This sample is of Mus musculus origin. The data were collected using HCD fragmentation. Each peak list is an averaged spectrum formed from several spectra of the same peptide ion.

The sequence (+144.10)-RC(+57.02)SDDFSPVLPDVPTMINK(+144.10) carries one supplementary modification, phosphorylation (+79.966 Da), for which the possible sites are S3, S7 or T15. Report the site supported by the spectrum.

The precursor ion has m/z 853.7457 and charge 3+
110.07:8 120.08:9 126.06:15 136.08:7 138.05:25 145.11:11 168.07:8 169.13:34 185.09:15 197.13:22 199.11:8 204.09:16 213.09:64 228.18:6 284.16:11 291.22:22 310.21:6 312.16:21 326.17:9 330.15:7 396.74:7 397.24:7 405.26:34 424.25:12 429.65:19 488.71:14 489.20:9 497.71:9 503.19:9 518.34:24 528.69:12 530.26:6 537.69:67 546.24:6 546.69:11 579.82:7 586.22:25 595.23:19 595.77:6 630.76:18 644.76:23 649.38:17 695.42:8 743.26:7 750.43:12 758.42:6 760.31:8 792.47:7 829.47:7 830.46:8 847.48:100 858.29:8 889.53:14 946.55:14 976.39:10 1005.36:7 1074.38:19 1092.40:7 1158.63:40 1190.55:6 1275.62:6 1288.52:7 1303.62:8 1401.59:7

The modification lies on S3, hence (+144.10)-RC(+57.02)S(+79.97)DDFSPVLPDVPTMINK(+144.10). It is S3, and not S7, that fits b5++ at 429.65, b6++ at 503.19 and b5 at 858.29. Localization to S3 is in line with b9++ at 644.76, y6 at 847.48 and y9 at 1158.63; localization to T15 is not.

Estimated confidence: 99%
Marked peaks:
  847.48 y6
  537.69 b7-H2O++
  213.09 int PD
  1158.63 y9
  169.13 int PV-CO
  405.26 y2
  586.22 b8-H2O++
  518.34 y3
  644.76 b9++
  197.13 int PV
  291.22 y1
  312.16 int PDV
  1074.38 b7-H2O
  429.65 b5++
  595.23 b8++
  649.38 y4
  185.09 int SP
  946.55 y7
  424.25 y6++
  750.43 y5
  145.11 cleaved tag
  284.16 int SPV
  326.17 int LPD
  120.08 immonium F
  503.19 b6++
  497.71 b7-H3PO4++
  1303.62 b10-H3PO4
  199.11 int PT
  760.31 b5-H3PO4
  830.46 y6-NH3
  858.29 b5
  1288.52 b9
  579.82 y9++
  397.24 int SPVL
  829.47 y6-H2O
  1005.36 b6
  1092.40 b7
  743.26 b4
  1401.59 b10
  330.15 int PTM
  310.21 int PVL
  1190.55 b9-H3PO4
  595.77 b9-H3PO4++
  546.24 b8-H3PO4++
  530.26 b3-H3PO4